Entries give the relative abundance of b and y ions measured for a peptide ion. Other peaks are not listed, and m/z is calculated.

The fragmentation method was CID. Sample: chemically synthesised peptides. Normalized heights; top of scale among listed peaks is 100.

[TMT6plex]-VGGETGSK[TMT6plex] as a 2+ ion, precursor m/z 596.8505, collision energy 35
329.24	40	b1
376.28	31	y1
386.26	20	b2
404.22	2	y6++
432.73	6	y7++
443.28	11	b3
463.31	11	y2
520.33	25	y3
572.32	39	b4
621.38	36	y4
673.37	15	b5
730.39	6	b6
750.42	4	y5
807.44	23	y6
817.43	13	b7
864.46	100	y7

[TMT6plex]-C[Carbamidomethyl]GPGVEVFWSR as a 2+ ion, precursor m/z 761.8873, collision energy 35
262.15	4	y2
390.20	42	b1
412.21	1	y6++
447.22	27	b2
448.23	15	y3
490.25	1	y8++
538.78	2	y9++
544.28	3	b3
595.30	15	y4
601.30	19	b4
694.37	78	y5
700.36	34	b5
823.41	25	y6
829.41	100	b6
922.48	6	y7
928.48	65	b7
979.50	13	y8
1075.54	65	b8
1076.55	79	y9
1133.57	89	y10
1261.62	14	b9
1348.66	18	b10

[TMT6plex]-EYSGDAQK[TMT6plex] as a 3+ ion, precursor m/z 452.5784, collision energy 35
252.67	14	y2++
288.19	23	y3++
345.70	5	y4++
359.21	7	b1
374.21	7	y5++
376.28	100	y1
417.73	53	y6++
504.33	70	y2
522.28	12	b2
575.37	18	y3
609.31	5	b3
666.33	4	b4
690.40	3	y4
747.42	10	y5
781.36	11	b5
834.45	6	y6
852.39	4	b6

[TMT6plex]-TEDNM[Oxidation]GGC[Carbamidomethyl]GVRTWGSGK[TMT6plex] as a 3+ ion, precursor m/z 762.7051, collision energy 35
575.29	100	b3
577.35	25	y4
725.87	25	y12++
856.41	100	y14++

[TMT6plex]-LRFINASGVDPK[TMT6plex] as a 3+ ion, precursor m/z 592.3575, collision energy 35
237.17	2	y2++
294.68	1	y3++
376.28	10	y1
437.28	5	b5++
472.80	8	b6++
473.33	100	y2
516.31	8	b7++
544.82	19	b8++
651.87	97	b10++
687.42	1	y4
700.40	2	b11++
716.91	1	y11++
744.45	2	y5
831.48	1	y6
873.55	1	b5
944.59	1	b6
1088.64	3	b8
1302.74	3	b10

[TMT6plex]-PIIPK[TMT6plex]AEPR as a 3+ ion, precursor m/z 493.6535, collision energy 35
175.12	3	y1
272.17	25	y2
440.31	1	b2
463.78	1	y6++
504.35	1	b5++
539.87	3	b6++
553.39	2	b3
604.39	100	b7++
652.92	2	b8++

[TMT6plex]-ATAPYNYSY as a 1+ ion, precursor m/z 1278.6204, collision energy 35
402.26	15	b2
473.29	48	b3
570.34	4	b4
733.41	22	b5
806.34	40	y6
847.45	66	b6
877.37	12	y7
978.42	5	y8
1010.51	100	b7
1097.55	66	b8

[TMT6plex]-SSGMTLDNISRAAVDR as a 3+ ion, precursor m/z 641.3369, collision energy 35
230.63	6	y4++
290.15	1	y2
317.20	2	b1
389.21	2	y3
404.23	1	b2
444.26	2	y8++
460.25	3	y4
461.26	4	b3
501.28	46	y9++
531.29	7	y5
558.79	3	y10++
592.30	9	b4
615.33	2	y11++
665.86	2	y12++
687.39	2	y6
693.34	8	b5
696.36	6	b11++
731.38	4	y13++
759.89	4	y14++
767.40	10	b13++
774.42	2	y7
803.40	7	y15++
806.43	4	b6
816.93	11	b14++
874.45	100	b15++
921.45	36	b7
1035.50	5	b8
1148.58	1	b9

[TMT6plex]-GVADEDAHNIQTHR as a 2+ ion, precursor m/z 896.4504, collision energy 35
287.19	6	b1
312.18	2	y2
386.26	8	b2
413.23	4	y3
457.30	7	b3
541.28	7	y4
569.77	4	b9++
572.32	62	b4
610.79	2	y10++
626.31	3	b10++
654.37	8	y5
690.34	5	b11++
701.37	12	b5
703.82	2	y12++
768.41	16	y6
809.39	6	b13++
816.39	95	b6
887.43	43	b7
905.47	9	y7
976.51	100	y8
1024.49	9	b8
1091.53	13	y9
1138.53	13	b9
1220.58	46	y10
1251.62	11	b10
1335.60	7	y11
1379.68	5	b11
1406.64	12	y12
1480.72	2	b12
1505.71	2	y13
1617.78	10	b13

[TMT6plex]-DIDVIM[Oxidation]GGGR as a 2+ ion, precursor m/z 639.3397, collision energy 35
289.16	1	y3
345.20	21	b1
346.18	7	y4
458.28	12	b2
467.24	2	y9++
493.22	3	y5
573.31	100	b3
672.38	12	b4
705.37	55	y7
785.46	19	b5
820.40	10	y8
932.50	9	b6
933.48	13	y9
989.52	2	b7
1046.54	2	b8
1103.56	5	b9

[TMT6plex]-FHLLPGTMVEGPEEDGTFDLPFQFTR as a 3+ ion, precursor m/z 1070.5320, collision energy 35
349.68	2	y5++
370.74	2	b4++
377.24	5	b1
423.24	8	y3
498.30	8	b7++
514.30	6	b2
551.29	9	y4
563.82	5	b8++
613.35	12	b9++
627.38	13	b3
664.84	2	y11++
677.87	10	b10++
698.36	6	y5
706.38	14	b11++
722.35	5	y12++
740.47	45	b4
786.87	3	y13++
795.41	100	y6
819.43	8	b13++
837.52	3	b5
851.39	1	y14++
883.95	26	b14++
894.54	3	b6
899.92	26	y15++
908.50	31	y7
928.43	36	y16++
941.47	19	b15++
969.98	13	b16++
992.95	9	y17++
995.59	8	b7
1020.50	27	b17++
1023.53	28	y8
1042.48	19	y18++
1094.04	13	b18++
1108.00	3	y19++
1126.63	8	b8
1151.55	53	b19++
1170.59	17	y9
1187.04	2	y21++
1208.09	70	b20++
1225.70	8	b9
1235.57	30	y22++
1256.62	7	b21++
1271.64	5	y10
1292.11	5	y23++
1328.66	21	y11
1330.15	21	b22++
1348.65	1	y24++
1354.74	30	b10
1394.18	19	b23++
1411.76	10	b11
1417.18	8	y25++
1443.69	12	y12
1467.71	7	b24++
1508.81	1	b12
1518.24	14	b25++
1637.86	1	b13
1766.90	2	b14
1798.83	9	y15
1855.85	8	y16
1984.89	9	y17

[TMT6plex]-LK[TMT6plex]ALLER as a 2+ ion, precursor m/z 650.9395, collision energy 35
301.19	2	y5++
304.16	4	y2
343.25	14	b1
417.25	10	y3
442.82	37	b4++
479.82	7	y6++
499.36	39	b5++
530.33	15	y4
563.88	100	b6++
601.37	27	y5
700.51	14	b2
771.55	14	b3
884.63	17	b4
958.62	21	y6
997.72	17	b5
1126.76	86	b6